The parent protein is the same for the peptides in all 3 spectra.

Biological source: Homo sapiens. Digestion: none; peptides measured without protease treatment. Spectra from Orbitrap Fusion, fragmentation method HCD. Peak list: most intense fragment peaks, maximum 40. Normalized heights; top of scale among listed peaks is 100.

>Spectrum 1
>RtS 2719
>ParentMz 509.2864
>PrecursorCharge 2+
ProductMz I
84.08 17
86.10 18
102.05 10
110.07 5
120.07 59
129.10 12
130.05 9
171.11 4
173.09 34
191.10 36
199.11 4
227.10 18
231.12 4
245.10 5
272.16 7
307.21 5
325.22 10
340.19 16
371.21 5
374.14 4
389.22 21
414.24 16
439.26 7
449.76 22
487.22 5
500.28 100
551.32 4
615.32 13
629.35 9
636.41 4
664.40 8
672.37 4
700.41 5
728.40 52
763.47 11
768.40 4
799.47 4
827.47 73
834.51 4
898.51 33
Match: KLM[Oxidation]PEIVAT
Estimated confidence: 99%
Labelled peaks:
* 84.08 = imm. K-NH3
* 86.10 = imm. L/I
* 102.05 = y1-H2O
* 120.07 = y1
* 171.11 = internal VA
* 173.09 = y2-H2O
* 191.10 = y2
* 199.11 = internal PE-CO
* 227.10 = internal PE
* 245.10 = internal M[Oxidation]P
* 272.16 = y3-H2O
* 325.22 = b3-CH4SO
* 340.19 = internal PEI
* 371.21 = b3-H2O
* 374.14 = internal M[Oxidation]PE
* 389.22 = b3
* 414.24 = b7(2+)
* 439.26 = internal PEIV
* 449.76 = b8(2+)
* 487.22 = internal LM[Oxidation]PE
* 500.28 = precursor-H2O(2+)
* 551.32 = b5-CH4SO
* 615.32 = b5
* 629.35 = y6
* 664.40 = b6-CH4SO
* 700.41 = a6
* 728.40 = b6
* 763.47 = b7-CH4SO
* 799.47 = a7
* 827.47 = b7
* 834.51 = b8-CH4SO
* 898.51 = b8

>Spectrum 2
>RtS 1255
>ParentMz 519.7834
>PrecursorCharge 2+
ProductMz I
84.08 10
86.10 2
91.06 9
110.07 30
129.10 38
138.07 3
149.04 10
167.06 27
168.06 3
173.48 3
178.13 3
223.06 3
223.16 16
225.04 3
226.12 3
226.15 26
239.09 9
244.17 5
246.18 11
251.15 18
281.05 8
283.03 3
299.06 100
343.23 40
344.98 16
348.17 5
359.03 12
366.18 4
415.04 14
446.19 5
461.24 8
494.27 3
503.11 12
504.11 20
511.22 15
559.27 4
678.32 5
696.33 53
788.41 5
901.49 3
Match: HLDKSDPKV
Estimated confidence: 99%
Labelled peaks:
* 84.08 = imm. K-NH3
* 86.10 = imm. L/I
* 110.07 = imm. H
* 223.16 = a2
* 246.18 = y2
* 251.15 = b2
* 343.23 = y3
* 348.17 = b3-H2O
* 366.18 = b3
* 446.19 = internal DKSD
* 461.24 = b8(2+)
* 494.27 = b4
* 678.32 = b6-H2O
* 696.33 = b6
* 788.41 = y7
* 901.49 = y8

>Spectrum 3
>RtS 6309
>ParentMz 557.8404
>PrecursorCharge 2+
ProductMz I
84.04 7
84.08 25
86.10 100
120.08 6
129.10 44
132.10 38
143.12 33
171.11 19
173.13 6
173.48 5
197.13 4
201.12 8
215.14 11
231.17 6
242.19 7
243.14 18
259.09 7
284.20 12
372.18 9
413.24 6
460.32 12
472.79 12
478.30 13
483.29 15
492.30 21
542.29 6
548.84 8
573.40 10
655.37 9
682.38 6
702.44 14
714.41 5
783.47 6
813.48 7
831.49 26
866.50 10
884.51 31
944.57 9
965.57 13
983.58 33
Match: GLLEELKTVL
Estimated confidence: 99%
Labelled peaks:
* 84.04 = imm. E-H2O
* 84.08 = imm. K-NH3
* 86.10 = imm. L/I
* 132.10 = y1
* 143.12 = a2
* 171.11 = b2
* 173.13 = internal TV-CO
* 201.12 = internal TV
* 215.14 = internal LE-CO
* 231.17 = y2
* 242.19 = internal LK
* 243.14 = internal LE
* 259.09 = internal EE
* 284.20 = b3
* 372.18 = internal LEE
* 413.24 = b4
* 460.32 = y4
* 472.79 = y8(2+)
* 483.29 = b9-H2O(2+)
* 492.30 = b9(2+)
* 542.29 = b5
* 548.84 = precursor-H2O(2+)
* 573.40 = y5
* 655.37 = b6
* 702.44 = y6
* 783.47 = b7
* 813.48 = y7-H2O
* 831.49 = y7
* 866.50 = b8-H2O
* 884.51 = b8
* 944.57 = y8
* 965.57 = b9-H2O
* 983.58 = b9

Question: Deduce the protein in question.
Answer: Stalled ribosome sensor GCN1 (GCN1, Q92616).